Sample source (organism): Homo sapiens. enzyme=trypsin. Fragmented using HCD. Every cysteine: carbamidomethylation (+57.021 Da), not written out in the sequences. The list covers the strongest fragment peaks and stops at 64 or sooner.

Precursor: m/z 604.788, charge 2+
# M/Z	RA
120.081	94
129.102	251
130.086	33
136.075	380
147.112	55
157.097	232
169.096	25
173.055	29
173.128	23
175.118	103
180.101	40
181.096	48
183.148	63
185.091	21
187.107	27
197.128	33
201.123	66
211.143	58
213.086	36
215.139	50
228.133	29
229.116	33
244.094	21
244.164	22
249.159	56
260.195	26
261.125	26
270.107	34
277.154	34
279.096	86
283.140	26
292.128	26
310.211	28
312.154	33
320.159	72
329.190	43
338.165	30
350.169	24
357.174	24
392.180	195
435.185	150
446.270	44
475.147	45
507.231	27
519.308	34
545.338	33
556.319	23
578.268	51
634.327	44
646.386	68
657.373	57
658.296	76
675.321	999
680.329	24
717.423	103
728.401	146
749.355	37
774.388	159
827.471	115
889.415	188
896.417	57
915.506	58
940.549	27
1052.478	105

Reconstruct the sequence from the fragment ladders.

With m/z 604.788 and charge 2+, the precursor has a neutral mass of 1207.561 Da.

y series, C-terminal end first, starting from the mass of water plus a proton (19.018):
y1 175.118: +156.100 = R
y? 507.231: +332.113 = a gap that this step does not resolve
y? 578.268: +71.037 = A
y? 675.321: +97.053 = P
y? 774.388: +99.067 = V
y? 889.415: +115.027 = D
y? 1052.478: +163.063 = Y
Interval from the last y ion to the full peptide (MH+): 156.09 = a gap (could be R, or G + V, in either order)

For the b series, read from the N-terminus and start from a proton (1.007):
b? 157.097: +156.090 = a gap (could be R, or G + V, in either order)
b? 320.159: +163.062 = Y
b? 435.185: +115.026 = D

So far the sequence reads (156.090 Da)YDVPA(332.113 Da)R, with masses in place of the unread parts.

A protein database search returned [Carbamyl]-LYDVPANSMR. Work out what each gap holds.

[Carbamyl]-L weighs 156.090, for the gap of 156.090.
NSM weighs 332.115, for the gap of 332.113.
Peptide mass: 1207.566 Da (calculated).

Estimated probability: 99%
Interpreted peaks: 675.321 y6; 136.075 imm(Y); 129.102 a1; 157.097 b1; 889.415 y8; 774.388 y7; 435.185 b3; 1052.478 y9; 175.118 y1; 279.096 internal YD; 658.296 y6-NH3; 320.159 b2; 578.268 y5; 197.128 internal VP; 338.165 y6^2; 507.231 y4; 283.140 internal PAN; 169.096 internal PA
Probably mixed in: DPVFDFGTGPR (2+, m/z 604.29): 213.086 b2; 312.154 b3; 329.190 y3; 634.327 y6; 749.355 y7; 896.417 y8